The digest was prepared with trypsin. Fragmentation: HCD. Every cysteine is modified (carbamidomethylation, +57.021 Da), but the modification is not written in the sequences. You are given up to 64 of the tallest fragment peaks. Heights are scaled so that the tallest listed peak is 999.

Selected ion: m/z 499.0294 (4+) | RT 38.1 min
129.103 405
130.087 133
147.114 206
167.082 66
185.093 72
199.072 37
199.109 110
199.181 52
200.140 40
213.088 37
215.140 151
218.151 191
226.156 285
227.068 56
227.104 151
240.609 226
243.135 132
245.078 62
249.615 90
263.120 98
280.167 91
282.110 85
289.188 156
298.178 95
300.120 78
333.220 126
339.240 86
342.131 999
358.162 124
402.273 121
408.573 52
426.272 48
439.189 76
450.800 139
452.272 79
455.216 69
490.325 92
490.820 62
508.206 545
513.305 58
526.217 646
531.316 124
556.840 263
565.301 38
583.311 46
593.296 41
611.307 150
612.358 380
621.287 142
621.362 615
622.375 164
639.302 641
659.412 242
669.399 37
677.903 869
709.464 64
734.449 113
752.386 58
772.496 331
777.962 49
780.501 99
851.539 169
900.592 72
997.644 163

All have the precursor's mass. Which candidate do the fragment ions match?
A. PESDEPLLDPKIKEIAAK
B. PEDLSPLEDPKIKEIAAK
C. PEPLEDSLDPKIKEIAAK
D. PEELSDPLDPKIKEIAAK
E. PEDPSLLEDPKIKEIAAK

Which one? E, PEDPSLLEDPKIKEIAAK. b and y ions with a match: 14 for A, 21 for B, 14 for C, 14 for D and 24 for E.

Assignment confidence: confident, 99%
Peak labels:
  129.103 y1-H2O
  130.087 y1-NH3
  147.114 y1
  167.082 int PS-H2O
  185.093 int PS
  199.109 a2
  200.140 y2-H2O
  213.088 int DP
  215.140 int LE-CO
  218.151 y2
  226.156 int PK
  227.068 int ED-H2O
  227.104 b2
  243.135 int LE
  245.078 int ED
  280.167 int PSL-H2O
  282.110 int DPS-H2O
  289.188 y3
  298.178 int PSL
  300.120 int DPS
  333.220 y9³⁺
  339.240 int PKI
  342.131 b3
  358.162 int LED
  402.273 y4
  439.189 b4
  450.800 y8²⁺
  452.272 y12³⁺
  455.216 int LEDP
  490.325 y9-H2O²⁺
  508.206 b5-H2O
  513.305 y5-H2O
  526.217 b5
  531.316 y5
  556.840 y10²⁺
  611.307 b11²⁺
  612.358 y11-H2O²⁺
  621.287 b6-H2O
  621.362 y11²⁺
  639.302 b6
  659.412 y6
  677.903 y12²⁺
  709.464 int PKIKEI
  734.449 y13²⁺
  752.386 b7
  772.496 y7
  777.962 y14²⁺
  900.592 y8
  997.644 y9